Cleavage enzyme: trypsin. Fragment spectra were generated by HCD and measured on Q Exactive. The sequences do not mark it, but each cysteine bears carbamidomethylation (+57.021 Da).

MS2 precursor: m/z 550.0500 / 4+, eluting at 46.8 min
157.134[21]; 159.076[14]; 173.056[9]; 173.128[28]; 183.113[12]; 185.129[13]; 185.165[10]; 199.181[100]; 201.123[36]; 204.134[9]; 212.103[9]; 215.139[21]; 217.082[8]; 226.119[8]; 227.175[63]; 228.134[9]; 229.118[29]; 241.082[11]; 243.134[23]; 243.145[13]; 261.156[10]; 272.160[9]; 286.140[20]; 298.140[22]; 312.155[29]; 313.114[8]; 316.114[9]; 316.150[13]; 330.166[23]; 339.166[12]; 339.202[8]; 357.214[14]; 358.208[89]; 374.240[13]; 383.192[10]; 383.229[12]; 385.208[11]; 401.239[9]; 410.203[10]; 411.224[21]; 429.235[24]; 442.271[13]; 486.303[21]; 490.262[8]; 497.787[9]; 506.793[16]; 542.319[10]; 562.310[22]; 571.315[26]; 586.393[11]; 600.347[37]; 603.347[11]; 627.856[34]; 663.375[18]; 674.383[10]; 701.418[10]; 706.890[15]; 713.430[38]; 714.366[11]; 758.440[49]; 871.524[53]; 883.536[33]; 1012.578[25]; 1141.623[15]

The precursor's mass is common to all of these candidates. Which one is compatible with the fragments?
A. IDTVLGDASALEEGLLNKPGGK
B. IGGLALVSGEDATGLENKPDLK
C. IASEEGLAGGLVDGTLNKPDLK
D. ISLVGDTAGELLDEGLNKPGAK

Answer A: IDTVLGDASALEEGLLNKPGGK. Per candidate, the matched b and y ions number 20 for A, 1 for B, 3 for C and 4 for D.

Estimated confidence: 99%
Fragment matches:
  358.208 y4
  713.430 y7
  600.347 y6
  201.123 a2
  627.856 y12^2+
  883.536 y9
  312.155 b3-H2O
  229.118 b2
  571.315 y11^2+
  1012.578 y10
  429.235 b4
  243.134 LE internal
  330.166 b3
  298.140 DTV-H2O internal
  562.310 y11-H2O^2+
  411.224 b4-H2O
  486.303 y5
  215.139 LE-CO internal
  157.134 AL-CO internal
  286.140 LGD internal
  663.375 y13^2+
  506.793 y10^2+
  706.890 y14^2+
  1141.623 y11
  159.076 AS internal
  316.150 DTV internal
  442.271 y9^2+
  243.145 y3-H2O
  185.129 AL internal
  385.208 VLGD internal
  714.366 b7
  261.156 y3
  542.319 b5
  272.160 SAL internal
  212.103 PGG internal
  204.134 y2
  497.787 y10-H2O^2+
  173.056 GD internal
  228.134 LN internal
  401.239 a4
  316.114 EEG internal
  217.082 DT internal
Likely co-fragmented peptide: LLIGDVINIK [z=2] - b2 227.175, y3 374.240, y5 586.393, y6 701.418, y7 758.440, y8 871.524